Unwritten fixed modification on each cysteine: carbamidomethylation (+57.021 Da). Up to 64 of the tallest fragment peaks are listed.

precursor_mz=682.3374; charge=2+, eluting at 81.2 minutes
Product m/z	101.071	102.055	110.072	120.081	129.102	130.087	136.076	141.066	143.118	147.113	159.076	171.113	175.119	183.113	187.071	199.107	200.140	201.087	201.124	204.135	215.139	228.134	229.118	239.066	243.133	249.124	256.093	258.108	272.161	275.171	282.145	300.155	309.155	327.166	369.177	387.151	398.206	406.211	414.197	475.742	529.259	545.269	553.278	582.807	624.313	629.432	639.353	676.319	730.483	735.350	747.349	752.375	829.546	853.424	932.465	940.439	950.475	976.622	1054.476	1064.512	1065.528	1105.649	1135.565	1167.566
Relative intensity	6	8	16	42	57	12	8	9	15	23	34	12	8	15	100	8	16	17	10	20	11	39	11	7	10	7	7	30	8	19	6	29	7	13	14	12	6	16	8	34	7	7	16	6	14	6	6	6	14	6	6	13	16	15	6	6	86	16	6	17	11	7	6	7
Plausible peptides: {"GQ(deam)LNPTQAFMAGK": "98%"}
Mass error: +0.0 ppm; Intensity explained: 69%; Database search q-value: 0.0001; Protein: Hydroxysteroid dehydrogenase-like protein 2 (NEMVEDRAFT_v1g184356, A7S138); Residues: 379-391; Organism: Nematostella vectensis; Observed mass: 1362.660 Da
Marked peaks: 101.071: Q immonium; 120.081: F immonium; 129.102: y1-H2O; 130.087: y1-NH3; 147.113: y1; 159.076: a2; 171.113: int. PT-CO; 187.071: b2; 199.107: int. PT; 200.140: int. LN-CO; 204.135: y2; 215.139: int. Q(deam)L-CO; 228.134: int. LN; 243.133: int. Q(deam)L; 272.161: a3; 275.171: y3; 282.145: b3-H2O; 300.155: b3; 309.155: int. PTQ-H2O; 327.166: int. PTQ; 398.206: int. PTQA; 406.211: y4; 414.197: b4; 475.742: y9 2+; 545.269: int. PTQAF; 553.278: y5; 624.313: y6; 735.350: y7-NH3; 752.375: y7; 853.424: y8; 932.465: y9-H2O; 950.475: y9; 1064.512: y10

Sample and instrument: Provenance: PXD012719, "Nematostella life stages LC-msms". The sample material stems from Nematostella vectensis. Digested with trypsin. The spectra come from Q Exactive, and fragmentation was by HCD.